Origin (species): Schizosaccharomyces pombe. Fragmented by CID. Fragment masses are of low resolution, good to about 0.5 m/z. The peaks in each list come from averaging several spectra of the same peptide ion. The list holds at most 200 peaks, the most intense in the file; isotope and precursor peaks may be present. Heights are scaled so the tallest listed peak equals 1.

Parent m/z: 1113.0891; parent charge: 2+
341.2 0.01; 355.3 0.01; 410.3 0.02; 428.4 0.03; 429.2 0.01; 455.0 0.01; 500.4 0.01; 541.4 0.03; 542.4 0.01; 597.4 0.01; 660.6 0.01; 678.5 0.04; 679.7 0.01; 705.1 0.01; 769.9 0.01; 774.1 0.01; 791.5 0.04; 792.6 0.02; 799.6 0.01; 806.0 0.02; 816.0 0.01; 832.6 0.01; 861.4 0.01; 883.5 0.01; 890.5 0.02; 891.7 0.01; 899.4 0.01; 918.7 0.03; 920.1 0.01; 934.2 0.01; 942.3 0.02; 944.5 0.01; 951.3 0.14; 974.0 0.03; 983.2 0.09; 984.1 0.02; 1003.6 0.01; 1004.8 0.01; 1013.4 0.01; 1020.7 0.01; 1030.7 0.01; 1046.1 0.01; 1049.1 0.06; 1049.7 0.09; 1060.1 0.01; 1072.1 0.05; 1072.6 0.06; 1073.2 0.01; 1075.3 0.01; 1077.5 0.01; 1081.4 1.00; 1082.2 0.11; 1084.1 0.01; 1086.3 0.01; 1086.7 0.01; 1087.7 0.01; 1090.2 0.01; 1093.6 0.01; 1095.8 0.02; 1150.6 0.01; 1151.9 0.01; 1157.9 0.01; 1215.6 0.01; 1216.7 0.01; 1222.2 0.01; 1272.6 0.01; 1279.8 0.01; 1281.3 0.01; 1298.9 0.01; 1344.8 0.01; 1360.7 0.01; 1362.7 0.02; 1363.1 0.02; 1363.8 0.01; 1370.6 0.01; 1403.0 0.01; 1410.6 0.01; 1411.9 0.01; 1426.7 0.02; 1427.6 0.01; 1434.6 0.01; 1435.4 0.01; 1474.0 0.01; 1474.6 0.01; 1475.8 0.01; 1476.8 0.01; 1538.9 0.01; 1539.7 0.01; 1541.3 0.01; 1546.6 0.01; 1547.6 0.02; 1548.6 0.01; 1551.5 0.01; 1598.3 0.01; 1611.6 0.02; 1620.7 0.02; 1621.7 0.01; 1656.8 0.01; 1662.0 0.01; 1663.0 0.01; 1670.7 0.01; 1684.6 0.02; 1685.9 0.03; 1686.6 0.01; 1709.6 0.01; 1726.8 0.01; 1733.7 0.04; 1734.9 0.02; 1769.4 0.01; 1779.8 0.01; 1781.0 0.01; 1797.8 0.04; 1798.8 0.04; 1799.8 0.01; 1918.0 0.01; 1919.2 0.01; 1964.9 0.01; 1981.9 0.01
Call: FLPAADALM(ox)EM(ox)IVLHLPSPK, fairly high, 90%
Modified residues: oxidation on M9 and oxidation on M11
Formula: C102H165N23O28S2
Calculated monoisotopic mass: 2224.1636 Da
Share of listed intensity explained: 15%
Protein match: Elongation factor 2 (eft201, O14460)
Location: 327-346
Species: Schizosaccharomyces pombe
Stretches of unproven order: F1-L2, P3-L8, M9-I12, P17-K20
Interpreted peaks:
y18^2: 983.2
b16: 1797.8
y7: 791.5
y6: 678.5
b16 M+1: 1798.8
y5: 541.4
a9: 918.7
y4: 428.4
y18-18^2: 974.0
y8: 890.5
y12: 1426.7
y7 M+1: 792.6
y5 M+1: 542.4
y12 M+1: 1427.6